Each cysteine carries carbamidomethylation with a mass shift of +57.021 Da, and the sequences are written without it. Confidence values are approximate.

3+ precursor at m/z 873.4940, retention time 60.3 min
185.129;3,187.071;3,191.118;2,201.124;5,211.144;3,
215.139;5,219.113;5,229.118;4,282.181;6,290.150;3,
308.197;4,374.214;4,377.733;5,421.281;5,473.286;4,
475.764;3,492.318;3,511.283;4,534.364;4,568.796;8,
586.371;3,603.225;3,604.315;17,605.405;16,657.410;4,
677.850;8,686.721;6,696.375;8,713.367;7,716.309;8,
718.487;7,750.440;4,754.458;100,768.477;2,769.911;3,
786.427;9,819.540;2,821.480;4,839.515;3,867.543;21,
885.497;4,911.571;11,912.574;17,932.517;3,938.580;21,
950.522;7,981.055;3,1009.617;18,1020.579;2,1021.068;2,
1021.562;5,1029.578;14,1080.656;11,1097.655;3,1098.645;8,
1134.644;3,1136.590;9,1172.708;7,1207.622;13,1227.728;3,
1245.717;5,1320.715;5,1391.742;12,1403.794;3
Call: LAPPLILTDAEADAFAAALPAIVGAAR - 99%
PTMs: none
Formula: C120H196N30O35
Precursor mass error: +4.7 ppm
Bonds covered: 18 of 26
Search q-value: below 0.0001
Protein match: Acetylornithine aminotransferase (argD, Q0RFA9)
Residues: 373-399
Neutral mass: 2617.460 Da
Order not shown by the fragments: L1-A2, P4-L5, D9-E11, A12-D13, G24-R27
Interpreted peaks:
* 185.13 = b2
* 187.07 = int(DA)
* 191.12 = int(AF-CO)
* 211.14 = int(PL)
* 215.14 = int(LT)
* 219.11 = int(AF)
* 282.18 = b3
* 290.15 = int(AFA)
* 308.20 = int(PPL)
* 374.21 = y4
* 377.73 = y8 2+
* 421.28 = int(PPLI)
* 473.29 = y5
* 492.32 = b5
* 534.36 = int(PPLIL)
* 586.37 = y6
* 605.41 = b6
* 657.41 = y7
* 718.49 = b7
* 754.46 = y8
* 819.54 = b8
* 867.54 = y9
* 938.58 = y10
* 1009.62 = y11
* 1080.66 = y12
* 1134.64 = b11
* 1227.73 = y13
* 1320.72 = b13
* 1391.74 = b14

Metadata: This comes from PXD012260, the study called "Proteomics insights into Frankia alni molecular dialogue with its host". In terms of species, the sample is from Frankia alni ACN14a. Sample conditions: strain: ACN14a. The proteins had been digested by trypsin. These spectra were measured on Q Exactive.